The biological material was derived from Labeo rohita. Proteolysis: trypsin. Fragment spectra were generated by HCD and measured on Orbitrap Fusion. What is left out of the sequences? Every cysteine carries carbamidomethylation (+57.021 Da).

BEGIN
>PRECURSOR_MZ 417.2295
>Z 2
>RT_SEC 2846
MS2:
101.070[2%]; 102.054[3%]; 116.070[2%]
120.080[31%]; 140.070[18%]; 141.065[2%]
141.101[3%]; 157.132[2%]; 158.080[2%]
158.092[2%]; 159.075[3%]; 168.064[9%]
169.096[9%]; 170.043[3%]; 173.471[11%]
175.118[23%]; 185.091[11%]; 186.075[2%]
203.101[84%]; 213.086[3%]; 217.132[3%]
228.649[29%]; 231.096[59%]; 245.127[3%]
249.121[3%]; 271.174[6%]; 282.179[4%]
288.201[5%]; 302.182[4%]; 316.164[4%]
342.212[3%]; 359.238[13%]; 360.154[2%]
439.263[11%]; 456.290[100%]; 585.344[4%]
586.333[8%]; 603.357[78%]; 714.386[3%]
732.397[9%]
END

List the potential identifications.
#1 TEFPAIR, probability 99%

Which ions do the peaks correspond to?
102.054 imm(E)
120.080 imm(F)
141.101 int PA-CO
158.092 y1-NH3
169.096 int PA
175.118 y1
203.101 a2
213.086 b2-H2O
217.132 int FP-CO
228.649 y4++
231.096 b2
245.127 int FP
271.174 y2-NH3
282.179 int PAI
288.201 y2
302.182 y5++
316.164 int FPA
342.212 y3-NH3
359.238 y3
360.154 b3-H2O
439.263 y4-NH3
456.290 y4
586.333 y5-NH3
603.357 y5
714.386 y6-H2O
732.397 y6